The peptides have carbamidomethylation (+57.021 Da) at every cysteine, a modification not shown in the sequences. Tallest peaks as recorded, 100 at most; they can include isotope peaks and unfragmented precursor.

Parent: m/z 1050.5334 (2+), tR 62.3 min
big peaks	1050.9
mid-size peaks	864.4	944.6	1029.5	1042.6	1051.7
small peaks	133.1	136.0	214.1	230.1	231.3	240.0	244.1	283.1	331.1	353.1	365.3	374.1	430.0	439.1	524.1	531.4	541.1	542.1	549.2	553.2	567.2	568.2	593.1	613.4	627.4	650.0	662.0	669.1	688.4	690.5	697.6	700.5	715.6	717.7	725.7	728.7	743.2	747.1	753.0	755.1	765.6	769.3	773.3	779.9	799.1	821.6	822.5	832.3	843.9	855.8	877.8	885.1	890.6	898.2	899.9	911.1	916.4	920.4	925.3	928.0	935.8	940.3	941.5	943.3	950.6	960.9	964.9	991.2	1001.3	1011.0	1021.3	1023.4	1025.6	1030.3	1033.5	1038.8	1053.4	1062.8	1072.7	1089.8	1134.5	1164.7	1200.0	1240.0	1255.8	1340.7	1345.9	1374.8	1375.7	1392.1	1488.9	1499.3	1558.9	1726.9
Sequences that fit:
#1 (carb)-GICPAALGTKDQQPAAFSPK: 0.90
Elemental formula: C91H146N26O29S | Precursor mass error: +2.5 ppm | Backbone bonds with an ion: 9 of 19 | Neutral mass: 2099.052 Da | Order not fixed by the main ion series: G1-I2, P4-A5, G8-Q13, P14-A15, A16-F17, P19-K20
Assigned peaks: [(864.4, "y17++"), (717.7, "y7+"), (374.1, "b3+"), (244.1, "y2+"), (613.4, "b6+"), (1374.8, "y13+"), (549.2, "y5+"), (331.1, "y3+"), (779.9, "y15++"), (542.1, "b5+"), (531.4, "y5-H2O+"), (1726.9, "y17+"), (214.1, "b2+"), (1558.9, "y15+")]

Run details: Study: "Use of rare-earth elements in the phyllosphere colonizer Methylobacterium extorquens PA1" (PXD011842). The sample under study is from Methylorubrum extorquens PA1. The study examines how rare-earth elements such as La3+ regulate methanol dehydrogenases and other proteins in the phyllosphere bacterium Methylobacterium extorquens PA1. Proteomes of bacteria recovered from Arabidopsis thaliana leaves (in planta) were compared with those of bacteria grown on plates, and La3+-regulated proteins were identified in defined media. Experimental condition: strain: PA1; material: bacterial cells; setting: in planta (Arabidopsis thaliana phyllosphere). The peptides come from proteins digested with trypsin. The mass spectrometer used was Orbitrap Fusion, with HCD as the fragmentation method. Fragment m/z values are accurate only to about 0.5.